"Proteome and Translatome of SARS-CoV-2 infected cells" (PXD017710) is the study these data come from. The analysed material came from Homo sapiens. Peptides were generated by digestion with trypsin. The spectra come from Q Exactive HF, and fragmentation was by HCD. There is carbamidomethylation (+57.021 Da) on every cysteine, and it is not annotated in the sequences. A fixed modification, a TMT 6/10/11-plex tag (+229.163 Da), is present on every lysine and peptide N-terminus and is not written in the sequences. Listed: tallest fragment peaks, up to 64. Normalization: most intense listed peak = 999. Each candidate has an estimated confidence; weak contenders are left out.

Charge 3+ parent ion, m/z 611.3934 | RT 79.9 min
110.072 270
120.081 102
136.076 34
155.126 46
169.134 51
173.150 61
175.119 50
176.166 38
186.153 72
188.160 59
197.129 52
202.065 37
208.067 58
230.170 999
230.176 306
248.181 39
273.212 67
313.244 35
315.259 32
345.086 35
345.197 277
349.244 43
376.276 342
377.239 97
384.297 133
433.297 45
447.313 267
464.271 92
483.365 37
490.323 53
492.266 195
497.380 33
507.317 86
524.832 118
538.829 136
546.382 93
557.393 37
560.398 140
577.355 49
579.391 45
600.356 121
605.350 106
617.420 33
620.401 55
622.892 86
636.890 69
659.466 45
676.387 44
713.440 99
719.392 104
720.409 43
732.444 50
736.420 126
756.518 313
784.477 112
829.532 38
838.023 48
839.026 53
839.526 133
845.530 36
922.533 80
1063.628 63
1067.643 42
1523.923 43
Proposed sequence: DFINKPVLAK (0.99)
Elemental formula: C78[13C]12H149N16[15N]3O20
Calculated monoisotopic mass: 1831.1540 Da
Error: +2.4 ppm
Bonds covered: 9 of 9
Protein match: Phospholipase D1 (PLD1, Q13393)
Position in protein: 1018-1027
Neutral mass: 1831.158 Da
Order not shown by the fragments: none
Ion assignments:
m/z 120.08: imm(F)
m/z 230.17: intact tag
m/z 345.20: b1
m/z 376.28: y1
m/z 447.31: y2
m/z 464.27: a2
m/z 492.27: b2
m/z 538.83: b5++
m/z 557.39: y6++
m/z 560.40: y3
m/z 577.36: a3
m/z 605.35: b3
m/z 636.89: b7++
m/z 659.47: y4
m/z 719.39: b4
m/z 756.52: y5